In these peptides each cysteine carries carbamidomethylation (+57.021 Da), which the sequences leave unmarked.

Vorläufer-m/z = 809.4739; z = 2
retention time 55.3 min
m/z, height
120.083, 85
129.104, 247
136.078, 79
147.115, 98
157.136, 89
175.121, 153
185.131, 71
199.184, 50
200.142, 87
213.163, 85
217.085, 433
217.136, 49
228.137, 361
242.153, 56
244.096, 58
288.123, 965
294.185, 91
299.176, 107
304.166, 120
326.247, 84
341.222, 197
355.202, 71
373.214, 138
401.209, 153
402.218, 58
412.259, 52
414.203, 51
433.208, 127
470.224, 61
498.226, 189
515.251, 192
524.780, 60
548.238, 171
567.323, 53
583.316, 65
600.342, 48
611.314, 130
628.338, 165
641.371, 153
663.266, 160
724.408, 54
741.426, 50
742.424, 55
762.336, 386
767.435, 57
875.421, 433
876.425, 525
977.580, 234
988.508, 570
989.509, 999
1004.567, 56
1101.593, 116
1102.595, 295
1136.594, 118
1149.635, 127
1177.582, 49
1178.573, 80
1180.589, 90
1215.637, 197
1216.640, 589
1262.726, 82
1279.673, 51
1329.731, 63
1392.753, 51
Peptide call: KVQLGDPLSLTTAFK
Reliability: probable
Molecular formula: C74H124N18O22
Calculated mass: 1616.9138 Da
Mass error: +12.0 ppm
Matched intensity: 11%
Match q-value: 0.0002
Measured neutral mass: 1616.933 Da
Assigned peaks: 147.115 (y1), 294.185 (y2), 567.323 (y5), 767.435 (y7), 977.580 (y9), 1149.635 (y11), 1262.726 (y12), 641.371 (b6), 129.104 (y1-H2O), 120.083 (immonium F)
Looks chimeric with: TDAINILIVDDEER/2 at m/z 808.42, with 175.121 (y1), 217.085 (b2), 288.123 (b3), 304.166 (y2), 401.209 (b4), 433.208 (y3), 515.251 (b5), 548.238 (y4), 628.338 (b6), 663.266 (y5), 741.426 (b7), 762.336 (y6), 875.421 (y7), 988.508 (y8), 1101.593 (y9), 1215.637 (y10)

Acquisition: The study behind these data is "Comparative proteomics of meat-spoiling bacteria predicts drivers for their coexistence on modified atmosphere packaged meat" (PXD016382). The protease here was trypsin. The fragmentation method was HCD, and the measurements were made on Q Exactive HF-X.